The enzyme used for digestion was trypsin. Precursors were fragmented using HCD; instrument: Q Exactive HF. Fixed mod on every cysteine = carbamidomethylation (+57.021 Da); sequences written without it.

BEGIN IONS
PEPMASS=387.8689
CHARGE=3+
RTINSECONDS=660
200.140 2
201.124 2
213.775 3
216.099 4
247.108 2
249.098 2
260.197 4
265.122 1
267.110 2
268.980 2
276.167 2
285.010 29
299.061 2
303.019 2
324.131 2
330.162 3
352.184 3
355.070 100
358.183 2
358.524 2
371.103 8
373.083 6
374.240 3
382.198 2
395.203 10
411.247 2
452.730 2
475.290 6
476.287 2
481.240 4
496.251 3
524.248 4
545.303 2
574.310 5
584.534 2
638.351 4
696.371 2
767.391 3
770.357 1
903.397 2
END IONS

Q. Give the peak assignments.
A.
mz,ion
260.197,y2
374.240,y3
382.198,precursor-NH3+++
395.203,b3
452.730,y7++
475.290,y4
481.240,y8++
496.251,a4
524.248,b4
638.351,y5
767.391,y6

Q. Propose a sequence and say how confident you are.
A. K[+72.0211]GHEYTNIK
Certainty: 90%

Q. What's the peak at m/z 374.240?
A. m/z 374.240 is assigned as y3, that is, the last 3 residues (NIK), charge 1+.

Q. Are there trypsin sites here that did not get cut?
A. Missed sites: 0.

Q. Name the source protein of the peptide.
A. Tyrosine-protein phosphatase non-receptor type 11 (PTPN11, Q06124), residues 538 to 546.

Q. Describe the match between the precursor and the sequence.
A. The calculated m/z comes out at 387.8681, for an error of +2.0 ppm.